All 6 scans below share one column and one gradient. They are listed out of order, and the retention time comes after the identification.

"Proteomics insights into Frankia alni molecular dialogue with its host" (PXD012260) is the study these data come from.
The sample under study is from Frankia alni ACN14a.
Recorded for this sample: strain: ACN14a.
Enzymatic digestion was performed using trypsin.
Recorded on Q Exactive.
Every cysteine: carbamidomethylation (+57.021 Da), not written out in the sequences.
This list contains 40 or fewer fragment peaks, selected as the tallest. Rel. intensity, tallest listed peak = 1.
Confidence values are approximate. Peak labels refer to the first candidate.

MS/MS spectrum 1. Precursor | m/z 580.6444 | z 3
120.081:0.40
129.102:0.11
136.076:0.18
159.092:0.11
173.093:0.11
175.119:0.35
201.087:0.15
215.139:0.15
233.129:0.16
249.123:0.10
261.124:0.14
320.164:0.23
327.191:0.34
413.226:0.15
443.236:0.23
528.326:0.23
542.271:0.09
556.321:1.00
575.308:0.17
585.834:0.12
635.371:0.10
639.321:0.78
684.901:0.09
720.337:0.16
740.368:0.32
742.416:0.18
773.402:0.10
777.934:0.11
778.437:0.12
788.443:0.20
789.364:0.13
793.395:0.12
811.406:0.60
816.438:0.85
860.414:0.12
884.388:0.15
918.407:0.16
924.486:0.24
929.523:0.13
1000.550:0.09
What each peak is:
175.12 y1
413.23 y3
542.27 y4
639.32 y5
320.16 y5²⁺
740.37 y6
811.41 y7
924.49 y8
443.24 b5
556.32 b6
327.19 b7²⁺
816.44 b8
929.52 b9
1000.55 b10
793.40 y7-H2O
528.33 a6
788.44 a8
173.09 int. AT
233.13 int. PY-CO
261.12 int. PY
136.08 imm. Y
Assignment: RSAGALPYLATPEHTR
Confidence in the match: 0.99
RT: 28.8 min

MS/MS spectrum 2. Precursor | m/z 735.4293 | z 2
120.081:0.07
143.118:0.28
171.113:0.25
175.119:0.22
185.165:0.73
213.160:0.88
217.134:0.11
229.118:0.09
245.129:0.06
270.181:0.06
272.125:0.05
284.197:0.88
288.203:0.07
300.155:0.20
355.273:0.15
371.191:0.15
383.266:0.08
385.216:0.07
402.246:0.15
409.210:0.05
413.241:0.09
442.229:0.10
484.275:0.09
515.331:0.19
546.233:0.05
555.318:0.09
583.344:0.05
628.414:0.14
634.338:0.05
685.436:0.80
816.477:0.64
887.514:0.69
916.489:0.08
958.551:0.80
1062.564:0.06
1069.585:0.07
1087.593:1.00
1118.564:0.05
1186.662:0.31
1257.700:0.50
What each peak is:
175.12 y1
288.20 y2
402.25 y3
515.33 y4
628.41 y5
685.44 y6
816.48 y7
887.51 y8
958.55 y9
1087.59 y10
1186.66 y11
1257.70 y12
213.16 b2
284.20 b3
383.27 b4
583.34 b6
385.22 y3-NH3
1069.59 y10-H2O
185.17 a2
355.27 a4
143.12 int. VA-CO
171.11 int. VA
229.12 int. VE
270.18 int. VAV
272.13 int. EAA
300.16 int. AVE
371.19 int. AVEA
Assignment: LVAVEAAMGLINLR
Confidence in the match: 0.99
RT: 58.8 min

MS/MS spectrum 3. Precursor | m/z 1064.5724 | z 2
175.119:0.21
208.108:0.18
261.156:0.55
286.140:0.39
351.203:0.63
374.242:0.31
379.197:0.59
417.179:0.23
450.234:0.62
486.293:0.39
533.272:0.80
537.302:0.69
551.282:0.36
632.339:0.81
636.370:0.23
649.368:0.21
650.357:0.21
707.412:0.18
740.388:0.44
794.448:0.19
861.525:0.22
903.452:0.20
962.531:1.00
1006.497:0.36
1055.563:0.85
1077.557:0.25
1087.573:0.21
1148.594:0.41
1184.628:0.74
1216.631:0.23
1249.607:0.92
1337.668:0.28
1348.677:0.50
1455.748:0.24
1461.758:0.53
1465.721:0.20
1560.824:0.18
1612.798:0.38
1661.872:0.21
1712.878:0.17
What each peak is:
261.16 y3
374.24 y4
537.30 y5
636.37 y6
707.41 y7
794.45 y8
962.53 y10
1077.56 y11
1249.61 y13
1348.68 y14
1461.76 y15
1560.82 y16
1661.87 y17
208.11 b2-H2O
379.20 b4-NH3
450.23 b5-NH3
551.28 b6-NH3
649.37 b7-H2O
650.36 b7-NH3
861.53 b9-H2O
1148.59 b12-H2O
1055.56 precursor-H2O²⁺
Assignment: QPGLATVLVGDDPASAVYIGGK
Confidence in the match: 0.99
Probable second peptide in the scan: DLAQHIAAADPLYVTADQIPNEVLEAERK (3+), giving y5 632.34, b10 1006.50, y9 1087.57, y10 1184.63, b12 1216.63, y15 1712.88
RT: 56.0 min

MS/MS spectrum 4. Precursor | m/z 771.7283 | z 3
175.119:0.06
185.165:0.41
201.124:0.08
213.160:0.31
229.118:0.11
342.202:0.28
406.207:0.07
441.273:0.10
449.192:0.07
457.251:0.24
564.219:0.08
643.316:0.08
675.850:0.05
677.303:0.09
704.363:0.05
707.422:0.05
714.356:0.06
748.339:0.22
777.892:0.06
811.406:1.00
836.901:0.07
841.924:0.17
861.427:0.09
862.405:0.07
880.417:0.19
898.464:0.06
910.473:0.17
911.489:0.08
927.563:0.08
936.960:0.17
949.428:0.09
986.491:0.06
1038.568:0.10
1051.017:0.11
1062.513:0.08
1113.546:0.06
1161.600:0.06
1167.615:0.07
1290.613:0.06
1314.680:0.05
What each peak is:
175.12 y1
457.25 y5
643.32 y7
714.36 y8
811.41 y9
406.21 y9²⁺
910.47 y10
1038.57 y11
1167.62 y12
1314.68 y13
836.90 y17²⁺
880.42 y18²⁺
936.96 y19²⁺
986.49 y20²⁺
1051.02 y21²⁺
213.16 b2
342.20 b3
441.27 b4
185.17 a2
201.12 int. LS
229.12 int. VE
Assignment: LVEVLSGDDAFEKVPAGEPGAGR
Confidence in the match: 0.99
RT: 47.1 min

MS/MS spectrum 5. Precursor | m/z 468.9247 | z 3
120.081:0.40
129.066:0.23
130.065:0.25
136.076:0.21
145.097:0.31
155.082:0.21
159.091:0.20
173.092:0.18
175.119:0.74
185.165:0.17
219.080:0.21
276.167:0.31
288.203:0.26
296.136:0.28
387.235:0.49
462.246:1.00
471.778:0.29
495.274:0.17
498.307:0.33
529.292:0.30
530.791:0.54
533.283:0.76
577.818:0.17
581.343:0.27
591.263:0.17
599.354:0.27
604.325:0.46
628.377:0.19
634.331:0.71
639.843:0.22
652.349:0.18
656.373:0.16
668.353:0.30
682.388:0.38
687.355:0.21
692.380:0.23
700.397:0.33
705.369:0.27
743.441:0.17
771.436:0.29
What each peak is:
175.12 y1
276.17 y2
462.25 y3
533.28 y4
634.33 y5
705.37 y6
498.31 b4
599.35 b5
700.40 b6
771.44 b7
687.36 y6-H2O
581.34 b5-H2O
682.39 b6-H2O
743.44 a7
145.10 int. TA-CO
155.08 int. TA-H2O
173.09 int. TA
159.09 imm. W
Assignment: LRVETTATAWTR
Confidence in the match: 0.99
RT: 32.2 min

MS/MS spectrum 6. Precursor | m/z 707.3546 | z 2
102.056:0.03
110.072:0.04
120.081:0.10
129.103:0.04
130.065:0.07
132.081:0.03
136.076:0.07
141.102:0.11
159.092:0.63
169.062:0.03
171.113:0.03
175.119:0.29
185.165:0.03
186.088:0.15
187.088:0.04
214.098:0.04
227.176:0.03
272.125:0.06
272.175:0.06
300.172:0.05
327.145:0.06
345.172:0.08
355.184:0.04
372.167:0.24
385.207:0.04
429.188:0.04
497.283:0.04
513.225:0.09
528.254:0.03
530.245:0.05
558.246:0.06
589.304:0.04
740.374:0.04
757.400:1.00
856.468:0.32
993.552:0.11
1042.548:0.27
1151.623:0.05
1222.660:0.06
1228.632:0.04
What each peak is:
175.12 y1
589.30 y4
757.40 y6
856.47 y7
1042.55 y8
1228.63 y9
186.09 b2
372.17 b3
558.25 b4
740.37 y6-NH3
169.06 b2-NH3
272.18 int. WL-CO
300.17 int. WL
159.09 imm. W
Assignment: ANWWVPAWLDR
Confidence in the match: 0.99
RT: 59.2 min